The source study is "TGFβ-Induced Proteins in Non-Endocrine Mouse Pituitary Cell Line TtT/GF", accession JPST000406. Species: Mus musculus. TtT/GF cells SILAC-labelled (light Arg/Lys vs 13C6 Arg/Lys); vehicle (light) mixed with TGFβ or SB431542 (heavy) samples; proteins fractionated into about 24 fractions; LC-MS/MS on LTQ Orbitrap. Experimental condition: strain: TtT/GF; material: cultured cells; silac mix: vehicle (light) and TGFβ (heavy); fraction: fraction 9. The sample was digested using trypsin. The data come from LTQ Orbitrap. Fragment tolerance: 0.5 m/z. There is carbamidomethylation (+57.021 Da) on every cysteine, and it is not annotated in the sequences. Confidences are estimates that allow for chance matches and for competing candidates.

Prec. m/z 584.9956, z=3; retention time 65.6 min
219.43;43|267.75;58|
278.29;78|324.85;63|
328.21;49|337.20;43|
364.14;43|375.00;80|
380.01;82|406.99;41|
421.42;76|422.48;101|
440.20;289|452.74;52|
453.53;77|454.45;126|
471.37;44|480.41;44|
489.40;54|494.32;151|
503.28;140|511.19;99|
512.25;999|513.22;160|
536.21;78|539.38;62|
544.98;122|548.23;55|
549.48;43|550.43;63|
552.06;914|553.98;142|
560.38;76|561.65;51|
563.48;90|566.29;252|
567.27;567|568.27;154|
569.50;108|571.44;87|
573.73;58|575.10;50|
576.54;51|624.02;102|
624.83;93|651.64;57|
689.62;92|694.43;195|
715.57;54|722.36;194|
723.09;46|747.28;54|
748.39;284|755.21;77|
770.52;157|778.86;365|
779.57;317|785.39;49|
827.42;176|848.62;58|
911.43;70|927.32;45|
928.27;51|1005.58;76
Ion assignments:
m/z 494.32: b10-H2O(2+)
m/z 503.28: b10(2+) or b6-H2O
m/z 536.21: y4
m/z 552.06: b11(2+) or y15(3+)
m/z 560.38: y9(2+)
m/z 722.36: y13(2+)
m/z 748.39: y6
m/z 778.86: y14(2+)
m/z 827.42: y15(2+)
m/z 911.43: y7
m/z 1005.58: b10
Hits: {"VPLGPGLHAYPDELIR[+6.0201]": "almost certain, 99%"}
Modifications: a heavy SILAC label on R16
Molecular formula: C75[13C]6H127N21O22
Monoisotopic mass: 1751.9666 Da
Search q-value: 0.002
From protein: Cullin-7 (Cul7, Q8VE73)
Residues: 12-27